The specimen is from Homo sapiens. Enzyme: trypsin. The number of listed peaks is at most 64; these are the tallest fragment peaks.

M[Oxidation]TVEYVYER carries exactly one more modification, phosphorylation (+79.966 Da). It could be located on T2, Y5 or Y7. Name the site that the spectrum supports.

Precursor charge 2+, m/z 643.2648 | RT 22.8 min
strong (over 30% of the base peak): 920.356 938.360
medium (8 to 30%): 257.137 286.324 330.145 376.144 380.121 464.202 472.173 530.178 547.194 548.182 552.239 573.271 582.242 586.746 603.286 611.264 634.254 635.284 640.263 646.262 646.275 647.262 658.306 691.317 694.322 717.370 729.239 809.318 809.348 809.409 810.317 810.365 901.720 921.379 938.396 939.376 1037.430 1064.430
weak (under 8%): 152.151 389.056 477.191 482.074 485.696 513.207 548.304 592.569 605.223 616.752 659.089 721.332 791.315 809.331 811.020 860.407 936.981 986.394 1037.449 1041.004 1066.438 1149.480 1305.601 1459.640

The site is Y7, that is, M[Oxidation]TVEYVY[Phospho]ER. Y7, not Y5, is consistent with y3 at 547.194, b5 at 640.263 and y4 at 646.262. Putting the modification on Y7 matches y3 at 547.194, y6 at 938.360 and y7 at 1037.430; putting it on T2 does not.

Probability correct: 99%
Assignments: y3 = 547.194, y4 = 646.262, y5 = 809.318, y6 = 938.360, y7 = 1037.430, b5 = 640.263, y5-18 = 791.315, y6-18 = 920.356, b3-18 = 330.145, b6-18 = 721.332, p-64^2 = 611.264, p-18^2 = 634.254